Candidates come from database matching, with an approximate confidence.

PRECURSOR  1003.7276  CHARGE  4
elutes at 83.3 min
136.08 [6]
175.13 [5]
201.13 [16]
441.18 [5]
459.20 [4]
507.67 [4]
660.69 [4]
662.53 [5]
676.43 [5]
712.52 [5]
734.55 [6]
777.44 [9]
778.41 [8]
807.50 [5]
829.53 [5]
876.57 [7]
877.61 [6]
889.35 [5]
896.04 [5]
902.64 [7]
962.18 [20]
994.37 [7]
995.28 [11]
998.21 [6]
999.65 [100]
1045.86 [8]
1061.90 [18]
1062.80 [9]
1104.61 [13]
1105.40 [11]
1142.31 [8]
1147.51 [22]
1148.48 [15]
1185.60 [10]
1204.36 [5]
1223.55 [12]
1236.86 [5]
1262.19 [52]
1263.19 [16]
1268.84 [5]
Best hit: EVDDLEQWIAEREVVAGSHELGQDYEHVTMLQER as its M+1 isotope (highly likely, 85%)
Chemical formula: C172H264N48O61S; Intensity explained: 32%; Precursor neutral mass: 4010.881 Da (M+1 peak); Order not shown by the fragments: E1-D4, L5-E6, W8-E13, V14-H27, M30-Q32
Interpreted peaks:
y29+++ or b20++: 1147.51
y25+++ or b17-NH3++: 962.18
y27+++: 1061.90
a2: 201.13
y28+++: 1104.61
y6: 777.44
b27+++: 1045.86
y7: 876.57
immonium Y: 136.08
y5: 676.43
b13++: 807.50
y1: 175.13
b4-H2O: 441.18
b32+++: 1236.86
b7: 829.53
b4: 459.20

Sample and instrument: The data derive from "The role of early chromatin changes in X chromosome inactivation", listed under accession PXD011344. Sample origin: Mus musculus. Recorded for this sample: strain: TX1072 female embryonic stem cell line or derived clone; material: embryonic stem cell nuclear extract; extract: anti-FLAG immunoprecipitation, on-bead digest. Digestion was done with trypsin. Spectra from Orbitrap Fusion, fragmentation method HCD. The fragment scans are low resolution (about ±0.5 m/z).